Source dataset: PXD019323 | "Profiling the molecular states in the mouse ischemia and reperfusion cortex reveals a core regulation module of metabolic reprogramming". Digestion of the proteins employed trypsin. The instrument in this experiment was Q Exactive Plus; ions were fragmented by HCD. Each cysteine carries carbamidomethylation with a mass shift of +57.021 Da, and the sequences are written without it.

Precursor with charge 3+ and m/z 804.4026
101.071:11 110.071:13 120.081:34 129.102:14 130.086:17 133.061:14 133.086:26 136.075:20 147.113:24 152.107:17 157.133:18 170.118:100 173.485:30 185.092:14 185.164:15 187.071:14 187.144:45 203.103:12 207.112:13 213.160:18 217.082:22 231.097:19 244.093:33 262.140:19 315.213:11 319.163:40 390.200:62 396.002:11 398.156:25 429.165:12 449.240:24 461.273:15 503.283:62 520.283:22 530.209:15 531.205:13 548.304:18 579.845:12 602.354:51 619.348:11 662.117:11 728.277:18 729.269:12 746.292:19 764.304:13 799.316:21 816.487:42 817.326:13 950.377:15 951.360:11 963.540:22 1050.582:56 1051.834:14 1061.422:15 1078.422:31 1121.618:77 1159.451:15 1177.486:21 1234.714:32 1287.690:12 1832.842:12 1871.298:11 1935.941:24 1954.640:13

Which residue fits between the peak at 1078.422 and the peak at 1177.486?
Here the gap is 99.064, a match for valine (V) with its residue mass of 99.068.

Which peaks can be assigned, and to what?
147.113: y1 +K
262.140: y2 +D
319.163: y3 +G
390.200: y4 +A
503.283: y5 +L
602.354: y6 +V
816.487: y7 +K(+86.04)
963.540: y8 +F
1050.582: y9 +S
1121.618: y10 +A
1234.714: y11 +I
231.097: b2 +ET
764.304: b7
950.377: b9 +AD
1078.422: b10 +Q
1177.486: b11 +V
129.102: y1-H2O
130.086: y1-NH3
429.165: b4-H2O
530.209: b5-H2O
746.292: b7-H2O
817.326: b8-H2O
203.103: a2
185.164: int VI-CO
187.071: int AD
213.160: int VI
217.082: int TD
244.093: int DQ
449.240: int SFK(+86.04)
101.071: immonium Q
120.081: immonium F

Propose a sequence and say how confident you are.
ETTDTDTADQVIASFK(+86.04)VLAGDK
Match confidence: 0.90
Also possible: none close